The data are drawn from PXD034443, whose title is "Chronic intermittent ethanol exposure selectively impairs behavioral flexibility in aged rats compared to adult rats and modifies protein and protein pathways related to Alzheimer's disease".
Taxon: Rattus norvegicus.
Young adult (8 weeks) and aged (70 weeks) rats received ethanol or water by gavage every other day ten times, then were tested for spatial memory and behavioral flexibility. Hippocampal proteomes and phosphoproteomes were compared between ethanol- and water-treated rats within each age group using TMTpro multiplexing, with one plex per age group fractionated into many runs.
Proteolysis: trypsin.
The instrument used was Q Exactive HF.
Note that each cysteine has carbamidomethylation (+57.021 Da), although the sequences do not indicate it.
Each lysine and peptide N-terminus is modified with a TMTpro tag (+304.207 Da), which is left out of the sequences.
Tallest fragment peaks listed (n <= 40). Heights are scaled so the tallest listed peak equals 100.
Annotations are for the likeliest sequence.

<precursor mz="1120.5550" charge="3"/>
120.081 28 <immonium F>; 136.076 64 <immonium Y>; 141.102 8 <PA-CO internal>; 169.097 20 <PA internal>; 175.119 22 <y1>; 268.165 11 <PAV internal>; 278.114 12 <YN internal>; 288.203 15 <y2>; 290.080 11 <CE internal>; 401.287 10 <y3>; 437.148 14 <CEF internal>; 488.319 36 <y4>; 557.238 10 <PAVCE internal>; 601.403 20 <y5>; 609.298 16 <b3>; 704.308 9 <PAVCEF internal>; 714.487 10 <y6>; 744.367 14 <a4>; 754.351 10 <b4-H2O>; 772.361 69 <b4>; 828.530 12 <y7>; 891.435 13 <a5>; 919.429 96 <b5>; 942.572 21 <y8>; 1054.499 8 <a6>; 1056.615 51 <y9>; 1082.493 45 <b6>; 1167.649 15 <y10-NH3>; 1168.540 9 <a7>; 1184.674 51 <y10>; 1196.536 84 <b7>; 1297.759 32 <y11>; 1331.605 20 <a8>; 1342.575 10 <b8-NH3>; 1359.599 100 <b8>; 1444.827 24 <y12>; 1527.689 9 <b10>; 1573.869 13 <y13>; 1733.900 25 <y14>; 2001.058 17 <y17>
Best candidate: GCSYFYNYPAVCEFLQNNNLLSIIR
ID confidence: 99%
Chemical formula: C146[13C]7H228N36[15N]2O43S2 | Calculated monoisotopic mass: 3358.6439 Da | Precursor error: -0.2 ppm | Matched intensity: 100% | Backbone bonds with an ion: 21 of 24 | Species: Rattus norvegicus | Order not shown by the fragments: G1-S3, P9-A10